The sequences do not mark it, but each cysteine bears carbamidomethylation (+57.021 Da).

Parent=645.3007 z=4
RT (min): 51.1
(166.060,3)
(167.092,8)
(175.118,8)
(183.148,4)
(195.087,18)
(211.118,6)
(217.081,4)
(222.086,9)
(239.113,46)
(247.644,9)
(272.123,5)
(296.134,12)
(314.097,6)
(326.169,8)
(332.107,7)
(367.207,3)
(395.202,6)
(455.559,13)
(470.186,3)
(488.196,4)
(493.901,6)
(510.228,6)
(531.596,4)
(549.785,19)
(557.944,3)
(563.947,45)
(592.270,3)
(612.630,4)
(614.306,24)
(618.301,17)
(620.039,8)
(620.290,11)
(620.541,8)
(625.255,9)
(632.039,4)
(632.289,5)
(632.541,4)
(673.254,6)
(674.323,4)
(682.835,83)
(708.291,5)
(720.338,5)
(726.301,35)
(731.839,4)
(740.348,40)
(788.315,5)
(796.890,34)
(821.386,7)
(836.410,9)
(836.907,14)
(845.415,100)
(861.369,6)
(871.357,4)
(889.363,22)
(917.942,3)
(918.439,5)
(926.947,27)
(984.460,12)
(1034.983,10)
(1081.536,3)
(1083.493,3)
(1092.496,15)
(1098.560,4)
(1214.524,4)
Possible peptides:
* THGVDTDYPLDHEFITGGEYRR [99%]
PTMs: none
Chemical formula: C113H164N32O38
Monoisotopic mass: 2577.1884 Da
Precursor error: -5.7 ppm
Matched intensity: 92%
Measured neutral mass: 2577.174 Da
Residues the ladder does not order: F14-E19, Y20-R21
Labelled peaks: 845.415 (y14^2); 682.835 (y11^2); 239.113 (b2); 563.947 (y14^3); 740.348 (y12^2); 726.301 (b7); 796.890 (y13^2); 926.947 (y15^2); 614.306 (y10^2); 889.363 (b8); 549.785 (y9^2); 195.087 (internal HG); 618.301 (y15^3); 1092.496 (y18^2); 836.907 (y14-NH3^2); 455.559 (y11^3); 296.134 (b3); 984.460 (y16^2); 620.290 (y21^4 iso1); 1034.983 (y17^2); 247.644 (y3^2); 836.410 (y14-H2O^2); 620.541 (y21^4 iso2); 175.118 (y1); 620.039 (y21^4); 167.092 (internal HG-CO); 326.169 (internal PLD); 821.386 (y7-NH3); 332.107 (internal DTD); 510.228 (b5); 211.118 (a2); 395.202 (b4); 314.097 (internal DTD-H2O); 493.901 (y12^3); 861.369 (a8); 720.338 (y6-NH3); 708.291 (b7-H2O); 272.123 (internal GVD); 918.439 (y15-NH3^2); 731.839 (y12-NH3^2); 674.323 (y11-NH3^2); 871.357 (b8-H2O); 217.081 (internal DT); 1098.560 (y9); 531.596 (y13^3); 1214.524 (b11); 592.270 (internal PLDHE); 917.942 (y15-H2O^2); 367.207 (a4); 1083.493 (y18-H2O^2); 1081.536 (y9-NH3)

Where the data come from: Cleavage enzyme: trypsin. MS/MS on Orbitrap Fusion Lumos, fragmentation by HCD.